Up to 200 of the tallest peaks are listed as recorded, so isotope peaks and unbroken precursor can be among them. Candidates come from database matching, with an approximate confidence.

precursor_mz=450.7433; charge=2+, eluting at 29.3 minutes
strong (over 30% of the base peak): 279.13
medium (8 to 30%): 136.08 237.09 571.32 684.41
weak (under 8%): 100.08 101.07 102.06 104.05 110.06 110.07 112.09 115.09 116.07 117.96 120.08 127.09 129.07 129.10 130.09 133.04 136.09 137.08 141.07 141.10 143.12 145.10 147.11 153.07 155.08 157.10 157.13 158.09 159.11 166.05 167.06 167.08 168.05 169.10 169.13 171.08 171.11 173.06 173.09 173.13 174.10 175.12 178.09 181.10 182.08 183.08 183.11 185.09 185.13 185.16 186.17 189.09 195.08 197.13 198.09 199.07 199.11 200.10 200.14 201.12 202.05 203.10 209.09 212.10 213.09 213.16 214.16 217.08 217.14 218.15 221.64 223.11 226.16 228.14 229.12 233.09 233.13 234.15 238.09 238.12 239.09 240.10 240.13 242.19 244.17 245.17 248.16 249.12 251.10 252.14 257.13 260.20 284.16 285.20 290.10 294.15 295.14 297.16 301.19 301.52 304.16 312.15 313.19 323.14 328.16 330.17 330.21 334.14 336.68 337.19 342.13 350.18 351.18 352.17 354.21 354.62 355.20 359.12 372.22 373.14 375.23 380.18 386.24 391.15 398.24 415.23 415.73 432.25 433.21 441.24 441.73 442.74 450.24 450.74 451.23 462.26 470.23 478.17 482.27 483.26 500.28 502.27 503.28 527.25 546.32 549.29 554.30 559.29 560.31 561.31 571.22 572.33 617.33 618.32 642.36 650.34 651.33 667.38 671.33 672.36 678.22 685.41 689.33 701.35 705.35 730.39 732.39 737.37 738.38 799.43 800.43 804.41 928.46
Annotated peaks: y1 +K 147.11, y2 +P 244.17, y3 +Q 372.22, y4 +Q 500.28, y5 +A 571.32, y6 +L 684.41, y7 +D 799.43, b2 +TD 217.08, b3 +L 330.17, y1-H2O 129.10, y1-NH3 130.09, y2-H2O 226.16, y3-H2O 354.21, y3-NH3 355.20, y4-H2O 482.27, y4-NH3 483.26, y6-NH3 667.38, b2-H2O 199.07, b3-H2O 312.15, a2 189.09, precursor-H2O++ 441.73, precursor++ 450.74, LAQ internal 313.19, AQQ internal 328.16, LAQQ internal 441.24, Imm-Q 101.07, y2 M+1 245.17, y5 M+1 572.33, y6 M+1 685.41, y7 M+1 800.43
Ranking:
1. TDLAQQPK - confident
Molecular formula: C38H65N11O14; Calculated mass: 899.4712 Da; Precursor mass error: +0.9 ppm; Intensity explained: 22%; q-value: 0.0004; Species: Gallus gallus; Observed mass: 899.472 Da; Residues whose order the peaks leave open: none

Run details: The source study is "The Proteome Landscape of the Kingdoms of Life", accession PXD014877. Experimental condition: organism: Gallus gallus; fraction: high-pH fraction 7. Proteolysis was carried out with trypsin. Instrument and fragmentation method: Q Exactive, HCD.